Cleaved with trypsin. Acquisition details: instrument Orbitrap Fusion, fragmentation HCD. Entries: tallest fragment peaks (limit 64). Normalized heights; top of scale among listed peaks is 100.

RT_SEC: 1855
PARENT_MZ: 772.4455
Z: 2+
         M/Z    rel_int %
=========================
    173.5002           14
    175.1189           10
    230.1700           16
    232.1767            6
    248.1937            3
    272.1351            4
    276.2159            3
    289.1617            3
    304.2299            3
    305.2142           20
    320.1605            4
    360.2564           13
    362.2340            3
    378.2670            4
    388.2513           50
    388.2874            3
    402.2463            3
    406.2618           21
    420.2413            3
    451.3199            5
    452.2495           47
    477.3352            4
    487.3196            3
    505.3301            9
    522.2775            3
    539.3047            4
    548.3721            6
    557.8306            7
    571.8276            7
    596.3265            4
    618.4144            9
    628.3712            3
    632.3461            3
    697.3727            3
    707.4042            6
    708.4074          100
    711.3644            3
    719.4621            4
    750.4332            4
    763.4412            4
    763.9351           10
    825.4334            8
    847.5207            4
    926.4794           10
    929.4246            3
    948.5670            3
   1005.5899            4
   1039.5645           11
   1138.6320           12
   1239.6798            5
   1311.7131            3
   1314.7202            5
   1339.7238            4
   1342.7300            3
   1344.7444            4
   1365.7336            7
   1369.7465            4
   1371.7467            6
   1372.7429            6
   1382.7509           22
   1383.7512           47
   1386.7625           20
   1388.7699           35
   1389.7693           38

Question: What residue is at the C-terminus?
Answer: R, that is, arginine.

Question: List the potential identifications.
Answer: [+304.2071]-TVLTGATGHLNR (prob. 0.99)

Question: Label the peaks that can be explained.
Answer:
| m/z | ion |
|---|---|
| 175.1189 | y1+ |
| 272.1351 | y2-NH3+ |
| 289.1617 | y2+ |
| 305.2142 | whole tag |
| 378.2670 | a1+ |
| 402.2463 | y3+ |
| 406.2618 | b1+ |
| 477.3352 | a2+ |
| 487.3196 | b2-H2O+ |
| 505.3301 | b2+ |
| 522.2775 | y4-NH3+ |
| 539.3047 | y4+ |
| 571.8276 | b9++ |
| 596.3265 | y5+ |
| 618.4144 | b3+ |
| 628.3712 | b10++ |
| 697.3727 | y6+ |
| 719.4621 | b4+ |
| 763.4412 | prec-H2O++ |
| 763.9351 | prec-NH3++ |
| 825.4334 | y8+ |
| 847.5207 | b6+ |
| 926.4794 | y9+ |
| 948.5670 | b7+ |
| 1005.5899 | b8+ |
| 1039.5645 | y10+ |
| 1138.6320 | y11+ |

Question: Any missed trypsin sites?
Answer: None were missed.

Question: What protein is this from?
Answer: Complement C3 (C3, P01026), residues 75 to 86.

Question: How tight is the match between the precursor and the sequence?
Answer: Compared with the calculated m/z (772.4474), the error amounts to -2.5 ppm.

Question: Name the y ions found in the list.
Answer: y1, y2, y3, y4, y5, y6, y8, y9, y10 and y11.